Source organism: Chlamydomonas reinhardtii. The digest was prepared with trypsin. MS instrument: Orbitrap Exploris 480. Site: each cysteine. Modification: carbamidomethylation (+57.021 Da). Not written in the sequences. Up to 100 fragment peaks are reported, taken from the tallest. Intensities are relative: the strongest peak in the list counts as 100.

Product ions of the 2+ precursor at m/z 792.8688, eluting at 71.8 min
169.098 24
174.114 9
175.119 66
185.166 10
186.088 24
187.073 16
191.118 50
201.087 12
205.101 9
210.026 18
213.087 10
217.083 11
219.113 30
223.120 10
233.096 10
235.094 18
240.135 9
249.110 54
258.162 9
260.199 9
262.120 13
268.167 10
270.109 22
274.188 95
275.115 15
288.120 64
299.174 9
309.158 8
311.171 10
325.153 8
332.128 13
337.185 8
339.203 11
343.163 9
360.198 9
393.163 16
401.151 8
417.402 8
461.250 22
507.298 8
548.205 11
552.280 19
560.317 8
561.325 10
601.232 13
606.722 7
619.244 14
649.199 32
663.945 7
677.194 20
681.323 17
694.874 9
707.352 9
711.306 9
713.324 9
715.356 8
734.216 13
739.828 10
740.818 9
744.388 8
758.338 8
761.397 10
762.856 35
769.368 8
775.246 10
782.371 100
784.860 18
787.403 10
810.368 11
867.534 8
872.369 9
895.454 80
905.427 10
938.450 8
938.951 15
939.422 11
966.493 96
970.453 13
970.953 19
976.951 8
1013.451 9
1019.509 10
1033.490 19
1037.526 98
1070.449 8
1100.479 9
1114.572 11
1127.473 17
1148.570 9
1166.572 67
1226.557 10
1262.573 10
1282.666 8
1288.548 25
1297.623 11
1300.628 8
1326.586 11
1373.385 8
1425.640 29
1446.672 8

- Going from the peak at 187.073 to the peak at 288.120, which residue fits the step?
  Taking the difference yields 101.047, in agreement with threonine (T), residue mass 101.048.

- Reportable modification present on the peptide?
  No, nothing to report.

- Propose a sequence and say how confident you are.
  ADTMEAALTEYDVR (0.90)

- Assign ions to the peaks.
  175.119 y1, 187.073 b2, 201.087 internal EA, 205.101 internal TM-CO, 217.083 internal DT, 233.096 internal TM, 270.109 b3-H2O, 274.188 y2, 288.120 b3, 332.128 internal MEA, 401.151 b4-H2O, 548.205 b5, 552.280 y4, 601.232 b6-H2O, 619.244 b6, 681.323 y5, 782.371 y6, 895.454 y7, 966.493 y8, 1019.509 y9-H2O, 1037.526 y9, 1148.570 y10-H2O, 1166.572 y10, 1297.623 y11

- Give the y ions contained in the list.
  y1, y2, y4, y5, y6, y7, y8, y9, y10 and y11.

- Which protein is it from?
  Glycine--tRNA ligase (CHLRE_05g233800v5, A0A2K3DRT1), residues 209 to 222.

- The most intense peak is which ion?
  Assignment for m/z 782.371: y6, i.e. the last 6 residues (TEYDVR), charge 1+.